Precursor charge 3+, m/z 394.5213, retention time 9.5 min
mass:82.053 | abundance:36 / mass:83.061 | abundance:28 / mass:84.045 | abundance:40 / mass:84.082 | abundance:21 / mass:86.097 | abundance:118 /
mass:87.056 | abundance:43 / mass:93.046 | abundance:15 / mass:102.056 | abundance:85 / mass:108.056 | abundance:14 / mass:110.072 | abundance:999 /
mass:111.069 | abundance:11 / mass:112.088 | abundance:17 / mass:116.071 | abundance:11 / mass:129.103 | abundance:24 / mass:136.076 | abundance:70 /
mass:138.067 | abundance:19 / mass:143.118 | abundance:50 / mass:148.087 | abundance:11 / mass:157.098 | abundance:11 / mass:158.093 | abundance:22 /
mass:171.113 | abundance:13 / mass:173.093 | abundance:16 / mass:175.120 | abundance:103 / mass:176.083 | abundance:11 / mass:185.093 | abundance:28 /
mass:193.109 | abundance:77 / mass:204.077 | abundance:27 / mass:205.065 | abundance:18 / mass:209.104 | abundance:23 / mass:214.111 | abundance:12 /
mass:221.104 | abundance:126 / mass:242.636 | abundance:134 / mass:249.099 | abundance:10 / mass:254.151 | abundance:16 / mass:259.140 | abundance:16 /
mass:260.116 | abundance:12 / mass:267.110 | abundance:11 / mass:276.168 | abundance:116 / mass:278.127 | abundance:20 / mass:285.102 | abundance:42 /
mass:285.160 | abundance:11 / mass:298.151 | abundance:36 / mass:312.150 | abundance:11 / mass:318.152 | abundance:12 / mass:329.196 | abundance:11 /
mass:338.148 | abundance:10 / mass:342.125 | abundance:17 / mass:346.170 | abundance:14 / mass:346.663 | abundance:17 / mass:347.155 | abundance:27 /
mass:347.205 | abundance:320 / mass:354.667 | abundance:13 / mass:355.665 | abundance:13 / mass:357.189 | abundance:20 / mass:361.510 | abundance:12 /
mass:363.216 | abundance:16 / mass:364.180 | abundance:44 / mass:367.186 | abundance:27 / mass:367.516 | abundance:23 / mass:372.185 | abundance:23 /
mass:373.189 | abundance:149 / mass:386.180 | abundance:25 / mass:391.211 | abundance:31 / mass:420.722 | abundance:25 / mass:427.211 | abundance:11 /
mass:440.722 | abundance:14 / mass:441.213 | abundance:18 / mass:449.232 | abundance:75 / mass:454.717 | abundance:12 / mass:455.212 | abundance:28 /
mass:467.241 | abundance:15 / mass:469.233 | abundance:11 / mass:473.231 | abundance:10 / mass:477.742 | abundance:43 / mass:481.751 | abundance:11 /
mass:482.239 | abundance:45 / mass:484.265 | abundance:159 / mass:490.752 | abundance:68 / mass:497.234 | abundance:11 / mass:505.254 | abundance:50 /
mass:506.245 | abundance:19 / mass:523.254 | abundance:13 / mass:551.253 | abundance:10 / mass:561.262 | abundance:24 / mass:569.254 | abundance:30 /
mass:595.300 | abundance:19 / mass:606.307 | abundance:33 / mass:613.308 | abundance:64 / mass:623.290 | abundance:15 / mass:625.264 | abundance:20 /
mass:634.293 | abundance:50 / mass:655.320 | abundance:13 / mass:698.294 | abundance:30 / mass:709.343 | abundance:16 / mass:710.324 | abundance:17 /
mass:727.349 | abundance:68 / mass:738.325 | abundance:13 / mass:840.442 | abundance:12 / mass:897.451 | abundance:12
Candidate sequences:
1. HM(ox)GLNEHATR 0.99
PTMs: oxidation on M2; Molecular formula: C47H76N18O16S; Calculated mass: 1180.5407 Da; Error: +1.1 ppm; Bond coverage: 8 of 9; Protein: Isocitrate dehydrogenase [NAD] subunit 2, mitochondrial (FUG_LOCUS187906, A0A2H3FRB4); Residues: 336-345; Organism: Gibberella zeae; Observed mass: 1180.542 Da
Ions assigned:
immonium E-H2O 84.045
immonium L/I 86.097
immonium N 87.056
immonium E 102.056
immonium H 110.072
immonium R-NH3 112.088
int. GL-CO 143.118
y1-NH3 158.093
int. GL 171.113
int. AT 173.093
y1 175.120
int. M(ox)G 205.065
int. HA 209.104
b2-CH4SO 221.104
y4^2 242.636
int. EH-H2O 249.099
y2-NH3 259.140
int. EH 267.110
y2 276.168
b3-CH4SO 278.127
b2 285.102
y5-H2O^2 298.151
int. M(ox)GL 318.152
y3-H2O 329.196
int. EHA 338.148
b3 342.125
y3 347.205
y6-NH3^2 355.665
y6^2 364.180
precursor-CH4SO^3 373.189
b4-CH4SO 391.211
y7^2 420.722
a4 427.211
y8-NH3^2 440.722
y8^2 449.232
b4 455.212
y4-NH3 467.241
y4 484.265
b5-CH4SO 505.254
b5 569.254
y5-H2O 595.300
y5 613.308
b6-CH4SO 634.293
b6 698.294
y6-H2O 709.343
y6-NH3 710.324
y6 727.349
y7 840.442
y8 897.451

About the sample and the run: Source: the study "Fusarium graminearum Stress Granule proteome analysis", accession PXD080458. The analysed material came from Fusarium graminearum. Recorded for this sample: extract: stress granule-enriched fraction. Peptides were produced with trypsin as the protease. Note that the instrument was Q Exactive.